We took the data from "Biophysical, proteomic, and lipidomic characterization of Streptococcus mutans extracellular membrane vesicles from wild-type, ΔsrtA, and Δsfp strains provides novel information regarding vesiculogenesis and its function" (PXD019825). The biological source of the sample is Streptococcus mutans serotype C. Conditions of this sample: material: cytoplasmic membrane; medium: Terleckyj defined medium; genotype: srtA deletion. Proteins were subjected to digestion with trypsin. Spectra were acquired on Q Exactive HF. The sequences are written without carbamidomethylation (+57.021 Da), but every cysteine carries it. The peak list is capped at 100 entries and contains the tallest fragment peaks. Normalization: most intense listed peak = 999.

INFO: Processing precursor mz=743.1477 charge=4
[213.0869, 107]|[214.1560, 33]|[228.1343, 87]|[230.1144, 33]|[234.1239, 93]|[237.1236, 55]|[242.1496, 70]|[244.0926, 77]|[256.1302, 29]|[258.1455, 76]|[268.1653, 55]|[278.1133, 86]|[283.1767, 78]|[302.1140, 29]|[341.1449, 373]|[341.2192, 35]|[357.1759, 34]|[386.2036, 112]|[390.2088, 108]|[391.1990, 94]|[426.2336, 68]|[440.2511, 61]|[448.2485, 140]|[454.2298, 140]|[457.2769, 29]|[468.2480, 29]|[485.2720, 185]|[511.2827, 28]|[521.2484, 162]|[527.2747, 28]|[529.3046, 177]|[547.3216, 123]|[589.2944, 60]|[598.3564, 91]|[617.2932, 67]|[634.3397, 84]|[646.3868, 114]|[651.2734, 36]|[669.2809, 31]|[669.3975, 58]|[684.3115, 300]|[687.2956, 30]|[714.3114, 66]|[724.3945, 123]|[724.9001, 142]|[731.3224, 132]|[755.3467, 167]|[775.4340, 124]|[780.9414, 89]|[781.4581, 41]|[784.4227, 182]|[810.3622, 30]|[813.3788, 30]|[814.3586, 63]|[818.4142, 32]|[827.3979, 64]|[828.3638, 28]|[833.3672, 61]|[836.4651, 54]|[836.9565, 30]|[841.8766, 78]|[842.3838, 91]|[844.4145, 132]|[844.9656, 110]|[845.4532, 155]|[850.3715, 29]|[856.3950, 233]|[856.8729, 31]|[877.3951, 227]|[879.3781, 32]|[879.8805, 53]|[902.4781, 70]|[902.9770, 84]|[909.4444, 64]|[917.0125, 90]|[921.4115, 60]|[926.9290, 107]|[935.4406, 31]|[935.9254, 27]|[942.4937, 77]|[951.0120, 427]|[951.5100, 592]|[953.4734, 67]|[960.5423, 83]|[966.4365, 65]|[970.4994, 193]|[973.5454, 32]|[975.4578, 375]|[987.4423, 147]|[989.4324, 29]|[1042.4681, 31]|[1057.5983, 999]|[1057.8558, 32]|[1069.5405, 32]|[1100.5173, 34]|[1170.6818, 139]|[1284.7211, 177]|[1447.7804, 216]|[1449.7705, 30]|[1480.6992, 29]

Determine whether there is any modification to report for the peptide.
No, there is none to report.

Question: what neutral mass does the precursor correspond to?
The calculation (m/z − 1.00728) × 4 returns 2968.562 Da.

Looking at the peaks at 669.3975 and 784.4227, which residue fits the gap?
Difference 115.0252, in line with aspartate (D) (residue mass 115.0269).

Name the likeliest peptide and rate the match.
SGIQVIADWVPDQIYNLPGKEVVTATR, 0.99

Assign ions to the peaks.
448.2485 y4, 547.3216 y5, 646.3868 y6, 775.4340 y7, 960.5423 y9, 1057.5983 y10, 529.3046 y10(2+), 1170.6818 y11, 1284.7211 y12, 1447.7804 y13, 724.3945 y13(2+), 780.9414 y14(2+), 844.9656 y15(2+), 902.4781 y16(2+), 951.0120 y17(2+), 634.3397 y17(3+), 942.4937 y25(3+), 258.1455 b3, 386.2036 b4, 485.2720 b5, 598.3564 b6, 669.3975 b7, 784.4227 b8, 970.4994 b9, 836.4651 y15-NH3(2+), 468.2480 b5-NH3, 953.4734 b9-NH3, 457.2769 a5, 213.0869 int PD, 214.1560 int IQ-CO, 228.1343 int QV, 242.1496 int IQ, 244.0926 int DQ, 268.1653 int LPG, 278.1133 int YN, 283.1767 int PGK, 302.1140 int DW, 341.1449 int PDQ, 341.2192 int IQV, 357.1759 int DQI, 391.1990 int IYN, 454.2298 int PDQI, 617.2932 int PDQIY, 724.9001 y13(2+) 13C, 902.9770 y16(2+) 13C, 951.5100 y17(2+) 13C

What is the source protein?
Glucosyltransferase-S (gtfD, P49331), residues 953 to 979.

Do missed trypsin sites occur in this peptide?
Yes, 1; the enzyme did not cut after K20.